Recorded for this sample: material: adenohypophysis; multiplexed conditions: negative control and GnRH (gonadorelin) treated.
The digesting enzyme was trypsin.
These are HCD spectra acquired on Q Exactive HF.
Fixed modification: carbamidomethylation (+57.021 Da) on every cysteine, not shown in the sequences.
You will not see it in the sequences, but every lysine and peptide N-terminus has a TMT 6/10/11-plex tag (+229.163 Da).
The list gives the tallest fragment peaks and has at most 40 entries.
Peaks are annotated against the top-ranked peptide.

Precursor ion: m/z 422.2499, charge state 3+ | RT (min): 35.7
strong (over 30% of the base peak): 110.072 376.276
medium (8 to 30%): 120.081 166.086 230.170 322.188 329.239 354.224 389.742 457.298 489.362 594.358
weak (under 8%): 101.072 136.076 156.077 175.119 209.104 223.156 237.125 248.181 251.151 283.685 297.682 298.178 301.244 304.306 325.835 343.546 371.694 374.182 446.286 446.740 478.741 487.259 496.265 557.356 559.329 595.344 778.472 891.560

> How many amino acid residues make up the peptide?
A total of 9 residues.

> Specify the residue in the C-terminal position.
Phenylalanine (F)

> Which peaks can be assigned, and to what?
166.09 = y1 +F | 237.13 = y2 +A | 374.18 = y3 +H | 329.24 = b1 +V | 457.30 = b2 +Q | 594.36 = b3 +H | 297.68 = b3^2+ | 354.22 = b4^2+ +L | 778.47 = b5 +A | 389.74 = b5^2+ | 891.56 = b6 +L | 446.29 = b6^2+ | 301.24 = a1 | 209.10 = int(HA) | 223.16 = int(HL-CO) | 251.15 = int(HL) | 322.19 = int(HLA) | 101.07 = imm. Q | 110.07 = imm. H | 120.08 = imm. F | 230.17 = whole tag

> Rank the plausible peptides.
VQHLALHAF, 0.99